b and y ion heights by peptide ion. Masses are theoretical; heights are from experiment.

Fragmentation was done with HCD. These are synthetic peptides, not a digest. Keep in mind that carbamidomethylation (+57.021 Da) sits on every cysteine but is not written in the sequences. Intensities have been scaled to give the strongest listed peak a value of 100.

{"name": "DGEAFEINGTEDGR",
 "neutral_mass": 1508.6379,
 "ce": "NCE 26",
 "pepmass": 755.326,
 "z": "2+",
 "ms2": [[173.056, 13, "b2"], [232.140, 16, "y2"], [302.098, 49, "b3"], [347.167, 8, "y3"], [373.135, 42, "b4"], [476.210, 9, "y4"], [520.204, 19, "b5"], [569.262, 7, "y10(2+)"], [577.258, 8, "y5"], [604.781, 5, "y11(2+)"], [634.279, 42, "y6"], [649.246, 30, "b6"], [748.322, 100, "y7"], [762.330, 11, "b7"], [861.406, 85, "y8"], [876.373, 4, "b8"], [933.395, 2, "b9"], [990.449, 96, "y9"], [1137.517, 75, "y10"], [1208.554, 28, "y11"]]}

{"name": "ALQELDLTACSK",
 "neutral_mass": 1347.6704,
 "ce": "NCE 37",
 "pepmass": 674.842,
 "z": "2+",
 "ms2": [[147.113, 15, "y1"], [185.128, 42, "b2"], [234.145, 41, "y2"], [313.187, 35, "b3"], [394.175, 100, "y3"], [442.230, 16, "b4"], [465.213, 87, "y4"], [566.260, 94, "y5"], [679.344, 55, "y6"], [794.371, 86, "y7"], [907.455, 54, "y8"], [1036.498, 50, "y9"], [1164.557, 5, "y10"]]}

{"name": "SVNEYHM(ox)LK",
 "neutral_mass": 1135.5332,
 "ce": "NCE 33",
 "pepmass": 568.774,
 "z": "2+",
 "ms2": [[147.113, 25, "y1"], [187.108, 79, "b2"], [260.197, 12, "y2"], [301.151, 25, "b3"], [354.181, 8, "y5(2+)"], [407.232, 50, "y3"], [418.702, 4, "y6(2+)"], [430.193, 17, "b4"], [475.724, 62, "y7(2+)"], [525.258, 12, "y8(2+)"], [544.291, 62, "y4"], [707.354, 67, "y5"], [730.315, 8, "b6"], [836.397, 33, "y6"], [877.351, 4, "b7"], [950.440, 100, "y7"]]}

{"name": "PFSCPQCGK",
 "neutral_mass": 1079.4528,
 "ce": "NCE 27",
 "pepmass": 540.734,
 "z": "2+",
 "ms2": [[147.113, 3, "y1"], [204.134, 5, "y2"], [245.128, 31, "b2"], [332.160, 10, "b3"], [364.165, 9, "y3"], [375.157, 2, "y6(2+)"], [492.191, 14, "b4"], [589.276, 45, "y5"], [717.302, 2, "b6"], [749.307, 16, "y6"], [836.339, 100, "y7"], [983.407, 37, "y8"]]}

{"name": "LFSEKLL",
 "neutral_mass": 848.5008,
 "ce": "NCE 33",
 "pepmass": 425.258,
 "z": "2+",
 "ms2": [[132.102, 16, "y1"], [245.186, 7, "y2"], [261.160, 34, "b2"], [348.192, 4, "b3"], [359.710, 4, "b6(2+)"], [368.716, 5, "y6(2+)"], [373.281, 73, "y3"], [502.324, 14, "y4"], [589.356, 100, "y5"], [605.329, 71, "b5"], [718.413, 23, "b6"], [736.424, 46, "y6"]]}

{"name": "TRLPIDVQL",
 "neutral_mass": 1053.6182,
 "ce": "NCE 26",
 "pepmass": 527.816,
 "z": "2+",
 "ms2": [[132.102, 11, "y1"], [258.156, 4, "b2"], [260.160, 19, "y2"], [348.706, 19, "b6(2+)"], [359.229, 2, "y3"], [371.240, 7, "b3"], [398.240, 36, "b7(2+)"], [462.269, 10, "b8(2+)"], [581.377, 20, "b5"], [684.393, 2, "y6"], [696.404, 100, "b6"], [795.472, 70, "b7"], [797.477, 2, "y7"], [923.531, 26, "b8"]]}

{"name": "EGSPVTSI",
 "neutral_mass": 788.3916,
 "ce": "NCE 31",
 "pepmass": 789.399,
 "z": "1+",
 "ms2": [[219.134, 14, "y2"], [274.103, 22, "b3"], [320.182, 36, "y3"], [371.156, 17, "b4"], [470.225, 45, "b5"], [516.303, 100, "y5"], [571.272, 19, "b6"], [658.304, 12, "b7"]]}

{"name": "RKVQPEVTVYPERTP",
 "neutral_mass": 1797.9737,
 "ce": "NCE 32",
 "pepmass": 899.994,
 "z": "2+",
 "ms2": [[116.071, 7, "y1"], [217.118, 15, "y2"], [285.203, 7, "b2"], [373.219, 48, "y3"], [384.272, 7, "b3"], [512.330, 22, "b4"], [599.315, 19, "y5"], [600.840, 11, "b10(2+)"], [738.426, 22, "b6"], [762.378, 11, "y6"], [791.939, 100, "b13(2+)"], [837.494, 11, "b7"], [842.462, 33, "b14(2+)"], [962.494, 11, "y8"], [1037.610, 30, "b9"], [1061.563, 22, "y9"], [1200.674, 74, "b10"], [1287.658, 48, "y11"], [1426.769, 30, "b12"], [1514.785, 19, "y13"]]}

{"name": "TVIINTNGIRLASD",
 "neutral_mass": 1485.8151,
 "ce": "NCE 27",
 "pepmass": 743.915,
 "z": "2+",
 "ms2": [[134.045, 7, "y1"], [201.123, 100, "b2"], [221.077, 20, "y2"], [292.114, 3, "y3"], [314.207, 83, "b3"], [405.198, 5, "y4"], [423.227, 5, "y8(2+)"], [427.292, 12, "b4"], [541.334, 5, "b5"], [541.819, 9, "b10(2+)"], [561.299, 27, "y5"], [598.362, 13, "b11(2+)"], [633.880, 5, "b12(2+)"], [643.857, 10, "y12(2+)"], [674.383, 3, "y6"], [731.405, 15, "y7"], [756.425, 5, "b7"], [813.446, 3, "b8"], [845.448, 19, "y8"], [946.495, 26, "y9"], [1060.538, 64, "y10"], [1173.622, 42, "y11"], [1195.716, 2, "b11"], [1266.753, 5, "b12"], [1286.706, 22, "y12"]]}

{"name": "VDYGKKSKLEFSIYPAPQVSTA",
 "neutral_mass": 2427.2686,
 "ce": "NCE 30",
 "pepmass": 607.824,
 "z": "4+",
 "ms2": [[191.103, 32, "y2"], [215.103, 6, "b2"], [278.135, 4, "y3"], [378.166, 2, "b3"], [461.582, 1, "b12(3+)"], [499.277, 2, "b13(3+)"], [553.631, 3, "b14(3+)"], [563.282, 3, "b5"], [574.819, 2, "b10(2+)"], [585.982, 4, "b15(3+)"], [602.314, 24, "y6"], [609.661, 2, "b16(3+)"], [642.012, 2, "b17(3+)"], [648.353, 6, "b11(2+)"], [673.352, 2, "y7"], [684.698, 1, "b18(3+)"], [691.377, 3, "b6"], [691.869, 27, "b12(2+)"], [748.411, 100, "b13(2+)"], [770.404, 16, "y8"], [780.414, 4, "b21(3+)"], [829.943, 70, "b14(2+)"], [878.469, 4, "b15(2+)"], [906.504, 2, "b8"], [913.988, 49, "b16(2+)"], [1019.588, 1, "b9"], [1026.544, 9, "b18(2+)"], [1295.699, 1, "b11"]]}

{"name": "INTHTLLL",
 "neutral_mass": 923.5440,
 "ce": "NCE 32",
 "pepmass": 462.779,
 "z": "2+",
 "ms2": [[132.102, 94, "y1"], [228.134, 10, "b2"], [245.186, 37, "y2"], [284.148, 12, "b5(2+)"], [340.690, 4, "b6(2+)"], [466.241, 17, "b4"], [567.289, 100, "b5"], [596.377, 5, "y5"], [680.373, 96, "b6"], [697.424, 7, "y6"], [793.457, 28, "b7"], [811.467, 11, "y7"]]}

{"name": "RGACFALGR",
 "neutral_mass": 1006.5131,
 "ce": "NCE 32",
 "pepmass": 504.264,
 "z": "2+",
 "ms2": [[175.119, 67, "y1"], [663.303, 67, "b6"], [776.387, 33, "b7"], [833.409, 67, "b8"], [851.419, 100, "y8"]]}

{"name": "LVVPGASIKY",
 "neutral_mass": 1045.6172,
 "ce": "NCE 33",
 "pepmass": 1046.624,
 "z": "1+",
 "ms2": [[213.160, 15, "b2"], [310.176, 13, "y2"], [312.228, 3, "b3"], [423.260, 3, "y3"], [510.292, 7, "y4"], [537.340, 3, "b6"], [624.372, 5, "b7"], [735.404, 100, "y7"], [737.456, 5, "b8"], [834.472, 13, "y8"]]}